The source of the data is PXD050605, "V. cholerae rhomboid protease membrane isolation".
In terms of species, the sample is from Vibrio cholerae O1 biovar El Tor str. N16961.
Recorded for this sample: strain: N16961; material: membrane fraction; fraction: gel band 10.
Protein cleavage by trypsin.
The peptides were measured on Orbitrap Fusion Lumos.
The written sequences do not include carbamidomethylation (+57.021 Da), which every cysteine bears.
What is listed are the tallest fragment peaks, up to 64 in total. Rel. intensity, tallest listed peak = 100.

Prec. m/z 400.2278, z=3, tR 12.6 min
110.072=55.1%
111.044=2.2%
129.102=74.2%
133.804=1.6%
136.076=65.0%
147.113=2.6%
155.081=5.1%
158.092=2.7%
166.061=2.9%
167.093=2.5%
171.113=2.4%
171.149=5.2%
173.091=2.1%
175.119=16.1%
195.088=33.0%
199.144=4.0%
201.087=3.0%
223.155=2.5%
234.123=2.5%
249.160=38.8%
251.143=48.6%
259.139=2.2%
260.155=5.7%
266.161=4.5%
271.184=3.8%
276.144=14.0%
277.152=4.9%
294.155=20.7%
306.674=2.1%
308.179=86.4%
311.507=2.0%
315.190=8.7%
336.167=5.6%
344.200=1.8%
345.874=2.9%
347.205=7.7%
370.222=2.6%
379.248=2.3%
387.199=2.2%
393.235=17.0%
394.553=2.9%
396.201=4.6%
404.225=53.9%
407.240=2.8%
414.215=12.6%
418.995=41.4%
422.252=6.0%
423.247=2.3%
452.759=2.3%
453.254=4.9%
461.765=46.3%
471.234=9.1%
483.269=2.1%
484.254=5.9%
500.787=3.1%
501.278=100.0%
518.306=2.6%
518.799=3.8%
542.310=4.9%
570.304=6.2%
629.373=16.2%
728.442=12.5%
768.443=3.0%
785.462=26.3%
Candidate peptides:
1) YLHGVKPGATR, very strong
Calculated mass: 1197.6618 Da | Precursor mass error: -0.2 ppm | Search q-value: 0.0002 | Taxon: Vibrio cholerae | Residues whose order the peaks leave open: A9-T10
Fragment assignments:
- y1, 175.119
- y3, 347.205
- y4, 404.225
- y5, 501.278
- y5++, 251.143
- y6, 629.373
- y6++, 315.190
- y7, 728.442
- y8, 785.462
- y8++, 393.235
- y9++, 461.765
- y9+++, 308.179
- y10++, 518.306
- y10+++, 345.874
- b2, 277.152
- b3, 414.215
- b4, 471.234
- b5, 570.304
- y1-NH3, 158.092
- y2-NH3, 259.139
- y4-NH3, 387.199
- y5-H2O, 483.269
- y5-NH3, 484.254
- y6-NH3++, 306.674
- y8-NH3, 768.443
- y9-H2O++, 452.759
- b3-H2O, 396.201
- b9-H2O++, 453.254
- a2, 249.160
- a5, 542.310
- precursor-NH3+++, 394.553
- internal PG, 155.081
- internal HG-CO, 167.093
- internal AT, 173.091
- internal HG, 195.088
- internal HGV, 294.155
- internal LHGV, 407.240
- internal HGVK, 422.252
- imm H, 110.072
- imm Y, 136.076